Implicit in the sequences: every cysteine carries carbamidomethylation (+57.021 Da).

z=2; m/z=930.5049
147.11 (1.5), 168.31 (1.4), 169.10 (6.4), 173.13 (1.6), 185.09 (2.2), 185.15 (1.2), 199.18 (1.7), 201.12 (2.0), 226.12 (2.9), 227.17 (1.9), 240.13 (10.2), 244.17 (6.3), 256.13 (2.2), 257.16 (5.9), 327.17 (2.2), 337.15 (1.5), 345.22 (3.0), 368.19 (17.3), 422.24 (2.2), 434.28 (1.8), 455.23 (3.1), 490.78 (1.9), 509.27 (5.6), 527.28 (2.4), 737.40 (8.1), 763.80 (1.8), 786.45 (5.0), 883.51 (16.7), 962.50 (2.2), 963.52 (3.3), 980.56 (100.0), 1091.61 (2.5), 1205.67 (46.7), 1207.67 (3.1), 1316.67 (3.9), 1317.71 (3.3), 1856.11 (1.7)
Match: SLSPAAQPQPPPGLFQPK (90%)
Formula: C86H134N22O24; Theoretical neutral mass: 1858.9941 Da; Error: +0.6 ppm
Explained peaks: 147.11 = y1, 169.10 = internal PA, 173.13 = a2, 185.09 = internal SP, 201.12 = b2, 226.12 = internal QP, 240.13 = internal PAA, 244.17 = y2, 256.13 = internal SPA, 327.17 = internal SPAA, 368.19 = internal PAAQ, 490.78 = y9++, 509.27 = b6-H2O, 527.28 = b6, 786.45 = y7, 883.51 = y8, 963.52 = y9-NH3, 980.56 = y9, 1205.67 = y11

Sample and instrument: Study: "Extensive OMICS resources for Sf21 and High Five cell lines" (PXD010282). Organisms in this study: Spodoptera frugiperda and Trichoplusia ni. The sample: strain: High Five; material: cells; extract: tryptic peptides, high pH reversed-phase prefractionated; method: MaxQuant Andromeda peak list, HCD FTMS. Digestion: trypsin. The software merged each recognised isotope cluster into one peak at charge 1.